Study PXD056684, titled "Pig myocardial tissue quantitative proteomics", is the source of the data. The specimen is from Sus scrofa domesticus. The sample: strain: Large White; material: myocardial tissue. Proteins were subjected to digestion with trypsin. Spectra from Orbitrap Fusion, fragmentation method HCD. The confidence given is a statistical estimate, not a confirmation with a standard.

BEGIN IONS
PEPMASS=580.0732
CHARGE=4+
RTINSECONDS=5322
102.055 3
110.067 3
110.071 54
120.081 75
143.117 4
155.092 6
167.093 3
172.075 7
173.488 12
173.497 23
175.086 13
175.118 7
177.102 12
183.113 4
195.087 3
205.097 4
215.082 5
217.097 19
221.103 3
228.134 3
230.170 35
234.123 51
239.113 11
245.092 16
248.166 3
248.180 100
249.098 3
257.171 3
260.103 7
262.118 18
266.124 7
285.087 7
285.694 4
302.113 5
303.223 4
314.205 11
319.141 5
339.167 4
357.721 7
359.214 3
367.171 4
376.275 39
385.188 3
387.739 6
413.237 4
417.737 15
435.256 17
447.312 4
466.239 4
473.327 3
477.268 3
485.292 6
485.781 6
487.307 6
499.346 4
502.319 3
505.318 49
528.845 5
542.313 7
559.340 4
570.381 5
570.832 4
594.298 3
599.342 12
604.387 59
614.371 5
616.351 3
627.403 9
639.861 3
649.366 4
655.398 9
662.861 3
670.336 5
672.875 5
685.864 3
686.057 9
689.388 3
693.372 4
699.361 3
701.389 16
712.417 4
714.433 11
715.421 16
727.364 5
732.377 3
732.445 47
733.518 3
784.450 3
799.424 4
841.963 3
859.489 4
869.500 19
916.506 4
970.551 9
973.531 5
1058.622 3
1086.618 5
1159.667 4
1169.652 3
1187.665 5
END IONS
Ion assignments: y1 +K[TMT6plex] (376.275) | y2 +E (505.318) | y3 +V (604.387) | y4 +Q (732.445) | y5 +H (869.500) | y5^2 (435.256) | y6 +T (970.551) | y6^2 (485.781) | y8^2 +GL (570.832) | y9^2 +G (599.342) | y10^2 +F (672.875) | y11^2 +G (701.389) | b7 (916.506) | b8 +G (973.531) | y2-H2O (487.307) | y4-H2O (714.433) | y4-NH3 (715.421) | y4-H2O^2 (357.721) | y6-NH3^2 (477.268) | FG-CO internal (177.102) | FG internal (205.097) | TH-H2O internal (221.103) | QV internal (228.134) | TH internal (239.113) | GFG internal (262.118) | HQ internal (266.124) | GFGG internal (319.141) | THQ internal (367.171) | THQV internal (466.239) | E immonium (102.055) | H immonium (110.071) | F immonium (120.081) | whole tag (230.170)
Match: [TMT6plex]-NFGPTGIGFGGLTHQVEK[TMT6plex]
P(correct): 99%
Modifications: a TMT 6/10/11-plex tag on the N-terminus and a TMT 6/10/11-plex tag on K18; Calculated monoisotopic mass: 2316.2632 Da; Precursor mass error: +0.2 ppm; Explained intensity: 53%; Backbone bonds with an ion: 10 of 17; Protein match: Cysteine and glycine rich protein 3 (CSRP3, F6Q6A7); Residues: 181-198